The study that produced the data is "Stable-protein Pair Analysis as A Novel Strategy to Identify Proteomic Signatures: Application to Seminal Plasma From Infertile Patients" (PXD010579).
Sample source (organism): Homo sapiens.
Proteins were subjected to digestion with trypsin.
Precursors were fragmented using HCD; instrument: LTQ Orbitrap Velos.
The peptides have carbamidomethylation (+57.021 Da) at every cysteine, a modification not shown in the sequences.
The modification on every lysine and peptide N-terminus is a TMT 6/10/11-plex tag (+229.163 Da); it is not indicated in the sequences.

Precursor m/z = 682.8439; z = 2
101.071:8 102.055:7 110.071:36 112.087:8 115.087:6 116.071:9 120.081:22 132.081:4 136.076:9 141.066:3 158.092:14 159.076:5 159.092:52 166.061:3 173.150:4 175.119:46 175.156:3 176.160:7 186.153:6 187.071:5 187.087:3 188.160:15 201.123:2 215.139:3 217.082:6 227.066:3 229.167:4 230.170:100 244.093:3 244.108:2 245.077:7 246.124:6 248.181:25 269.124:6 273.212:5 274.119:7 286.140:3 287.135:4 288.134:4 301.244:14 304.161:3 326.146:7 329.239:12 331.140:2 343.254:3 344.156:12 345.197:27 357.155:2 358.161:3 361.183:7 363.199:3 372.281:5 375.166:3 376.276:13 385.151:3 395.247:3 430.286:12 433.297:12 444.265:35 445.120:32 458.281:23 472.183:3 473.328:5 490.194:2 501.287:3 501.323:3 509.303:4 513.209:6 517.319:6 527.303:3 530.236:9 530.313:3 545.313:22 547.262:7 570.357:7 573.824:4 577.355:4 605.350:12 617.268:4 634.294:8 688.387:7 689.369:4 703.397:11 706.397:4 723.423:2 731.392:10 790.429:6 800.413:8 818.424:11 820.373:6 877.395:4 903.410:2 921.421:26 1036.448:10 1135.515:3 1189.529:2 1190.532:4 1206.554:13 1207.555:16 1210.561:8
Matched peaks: none
Leading candidate: unknown
Neutral mass: 1363.673 Da